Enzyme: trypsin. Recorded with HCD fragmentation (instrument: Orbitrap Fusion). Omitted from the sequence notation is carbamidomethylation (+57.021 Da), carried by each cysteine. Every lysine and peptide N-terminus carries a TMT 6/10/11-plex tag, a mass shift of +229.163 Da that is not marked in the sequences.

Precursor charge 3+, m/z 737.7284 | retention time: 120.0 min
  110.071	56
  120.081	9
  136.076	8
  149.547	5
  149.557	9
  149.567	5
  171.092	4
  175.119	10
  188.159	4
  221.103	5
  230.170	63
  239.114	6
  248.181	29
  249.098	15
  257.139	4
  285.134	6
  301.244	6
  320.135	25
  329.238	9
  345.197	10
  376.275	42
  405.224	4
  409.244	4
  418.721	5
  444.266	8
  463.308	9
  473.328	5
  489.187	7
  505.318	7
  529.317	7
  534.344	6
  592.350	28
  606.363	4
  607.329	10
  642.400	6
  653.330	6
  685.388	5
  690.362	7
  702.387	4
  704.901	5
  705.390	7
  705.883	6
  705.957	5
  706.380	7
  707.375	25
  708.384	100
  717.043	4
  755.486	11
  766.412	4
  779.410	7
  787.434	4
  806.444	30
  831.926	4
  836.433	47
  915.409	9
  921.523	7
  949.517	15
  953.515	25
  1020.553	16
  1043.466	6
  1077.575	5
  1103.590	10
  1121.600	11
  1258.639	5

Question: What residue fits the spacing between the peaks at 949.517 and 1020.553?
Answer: Observed difference: 71.036. Matching residue: alanine (A). Residue mass: 71.037.

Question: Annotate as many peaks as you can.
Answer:
376.275 → y1
505.318 → y2
592.350 → y3
707.375 → y4
806.444 → y5
953.515 → y6
345.197 → b1
444.266 → b2
607.329 → b3
779.410 → b5
836.433 → b6
949.517 → b7
1020.553 → b8
1121.600 → b9
690.362 → b4-H2O
1103.590 → b9-H2O
921.523 → a7
221.103 → int(TH-H2O)
239.114 → int(TH)
257.139 → int(HF-CO)
285.134 → int(HF)
110.071 → Imm-H
120.081 → Imm-F
136.076 → Imm-Y
230.170 → tag ion

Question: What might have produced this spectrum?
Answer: DVYTAGIATHFVDSEK
Conf.: 0.99
Other possibilities: none

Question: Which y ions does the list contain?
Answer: y1, y2, y3, y4, y5 and y6.

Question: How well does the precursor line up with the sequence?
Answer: The computed m/z is 737.7281; the error is therefore +0.4 ppm.